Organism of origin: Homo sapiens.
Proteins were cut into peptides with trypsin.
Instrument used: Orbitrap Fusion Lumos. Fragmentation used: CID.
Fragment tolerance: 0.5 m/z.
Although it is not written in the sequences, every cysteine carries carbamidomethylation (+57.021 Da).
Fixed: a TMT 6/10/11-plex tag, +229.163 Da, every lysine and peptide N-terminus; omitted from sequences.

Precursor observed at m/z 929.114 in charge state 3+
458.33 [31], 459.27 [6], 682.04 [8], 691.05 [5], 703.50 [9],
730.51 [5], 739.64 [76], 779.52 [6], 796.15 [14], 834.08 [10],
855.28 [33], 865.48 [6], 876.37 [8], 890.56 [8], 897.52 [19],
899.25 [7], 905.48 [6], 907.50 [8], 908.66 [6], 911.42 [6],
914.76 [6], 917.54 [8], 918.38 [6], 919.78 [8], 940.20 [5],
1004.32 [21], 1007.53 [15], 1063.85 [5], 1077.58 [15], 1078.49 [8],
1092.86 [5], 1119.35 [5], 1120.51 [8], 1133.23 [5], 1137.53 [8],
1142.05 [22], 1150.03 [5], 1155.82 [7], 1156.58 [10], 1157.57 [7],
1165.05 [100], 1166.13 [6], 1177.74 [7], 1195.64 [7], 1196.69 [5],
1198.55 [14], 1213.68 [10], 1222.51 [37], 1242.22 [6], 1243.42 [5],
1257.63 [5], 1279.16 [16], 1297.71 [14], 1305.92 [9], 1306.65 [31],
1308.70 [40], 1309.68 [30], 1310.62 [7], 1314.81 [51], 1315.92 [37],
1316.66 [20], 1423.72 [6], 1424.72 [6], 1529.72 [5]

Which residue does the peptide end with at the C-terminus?
R = arginine.

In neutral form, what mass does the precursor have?
2784.320 Da, calculated as (m/z − 1.00728) × 3.

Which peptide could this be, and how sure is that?
IDGSTSSAEREDLCQQFQLSER
Confidence in the match: 99%
Close rivals: none close

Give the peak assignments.
b2 (458.33); b2 M+1 (459.27); b11²⁺ (682.04); b5 (703.50); b12-H2O²⁺ (730.51); b12²⁺ (739.64); y6 (779.52); b13²⁺ (796.15); y13²⁺ (855.28); b14²⁺ (876.37); y7-NH3 (890.56); y7 (907.50); y14²⁺ (919.78); b15²⁺ (940.20); b16²⁺ (1004.32); b9 or b17²⁺ (1077.58); y18²⁺ (1092.86); y9 (1195.64); y9 M+1 (1196.69); b19²⁺ (1198.55); y21²⁺ (1222.51); b21²⁺ (1305.92); y10 (1308.70); y10 M+1 (1309.68); y11 (1423.72); y11 M+1 (1424.72)

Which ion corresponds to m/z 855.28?
Ion y13²⁺ is the peak at m/z 855.28: the last 13 residues (REDLCQQFQLSER), charge 2+.